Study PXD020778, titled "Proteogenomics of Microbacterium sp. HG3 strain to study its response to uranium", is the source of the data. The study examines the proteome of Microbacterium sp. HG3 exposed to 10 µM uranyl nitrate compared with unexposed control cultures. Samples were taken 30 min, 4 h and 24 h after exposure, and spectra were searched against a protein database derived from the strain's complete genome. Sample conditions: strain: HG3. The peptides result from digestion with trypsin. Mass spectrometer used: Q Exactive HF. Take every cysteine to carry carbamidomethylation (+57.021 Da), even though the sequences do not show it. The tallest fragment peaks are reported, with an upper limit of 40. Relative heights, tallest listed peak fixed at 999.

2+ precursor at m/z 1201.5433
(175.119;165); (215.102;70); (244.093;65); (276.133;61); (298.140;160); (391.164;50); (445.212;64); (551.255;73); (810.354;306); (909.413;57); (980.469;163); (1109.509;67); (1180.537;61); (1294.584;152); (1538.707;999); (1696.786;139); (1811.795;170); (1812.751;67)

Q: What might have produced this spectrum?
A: DVTFQDGTPFNAEAVCVNFDR
Match confidence: confident, 99%

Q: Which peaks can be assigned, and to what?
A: 175.119 (y1 +R), 551.255 (y4 +NFD), 810.354 (y6 +CV), 909.413 (y7 +V), 980.469 (y8 +A), 1109.509 (y9 +E), 1180.537 (y10 +A), 1294.584 (y11 +N), 1538.707 (y13 +PF), 1696.786 (y15 +GT), 1811.795 (y16 +D), 215.102 (b2 +DV), 298.140 (b3-H2O), 445.212 (b4-H2O), 244.093 (internal QD), 276.133 (internal FQ), 391.164 (internal FQD)

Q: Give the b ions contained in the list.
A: b2.

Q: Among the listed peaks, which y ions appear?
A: y1, y4, y6, y7, y8, y9, y10, y11, y13, y15 and y16.